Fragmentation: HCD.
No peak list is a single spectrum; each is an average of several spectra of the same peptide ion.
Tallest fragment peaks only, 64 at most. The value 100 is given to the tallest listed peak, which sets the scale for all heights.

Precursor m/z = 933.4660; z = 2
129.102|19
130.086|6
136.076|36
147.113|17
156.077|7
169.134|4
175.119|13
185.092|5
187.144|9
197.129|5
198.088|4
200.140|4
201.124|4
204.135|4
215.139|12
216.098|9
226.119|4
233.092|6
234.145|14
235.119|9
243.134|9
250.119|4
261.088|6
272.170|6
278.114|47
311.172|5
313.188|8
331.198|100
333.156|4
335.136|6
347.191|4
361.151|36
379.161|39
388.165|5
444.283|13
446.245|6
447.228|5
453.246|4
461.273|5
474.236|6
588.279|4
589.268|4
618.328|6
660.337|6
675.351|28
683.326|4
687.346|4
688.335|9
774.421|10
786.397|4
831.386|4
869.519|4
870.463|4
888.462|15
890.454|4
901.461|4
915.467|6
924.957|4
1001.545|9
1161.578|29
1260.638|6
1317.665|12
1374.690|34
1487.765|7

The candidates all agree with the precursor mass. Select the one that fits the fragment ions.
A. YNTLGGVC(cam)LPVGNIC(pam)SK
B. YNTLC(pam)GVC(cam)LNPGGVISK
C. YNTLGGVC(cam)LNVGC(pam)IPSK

C, sequence YNTLGGVC(cam)LNVGC(pam)IPSK.

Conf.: high, 99%
Identified fragments: y_3 (331.198); b_2 (278.114); b_3 (379.161); b_3-H2O (361.151); imm. Y (136.076); y_13 (1374.690); y_10 (1161.578); y_6 (675.351); y_1-H2O (129.102); y_1 (147.113); y_8 (888.462); y_2 (234.145); y_4 (444.283); y_12 (1317.665); int. TL (215.139); y_7 (774.421); int. NT (216.098); int. TL-CO (187.144); y_9 (1001.545); b_7-NH3 (688.335); y_3-H2O (313.188); y_14 (1487.765); b_4-H2O (474.236); y_1-NH3 (130.086); b_2-NH3 (261.088); y_5 (618.328); y_11 (1260.638); int. TL-H2O (197.129); int. C(cam)LN (388.165); int. PS (185.092); b_7-H2O (687.346); b_6-NH3 (589.268); y_15-NH3++ (786.397); int. NT-H2O (198.088); b_6-H2O (588.279); precursor-NH3++ (924.957); a_2 (250.119)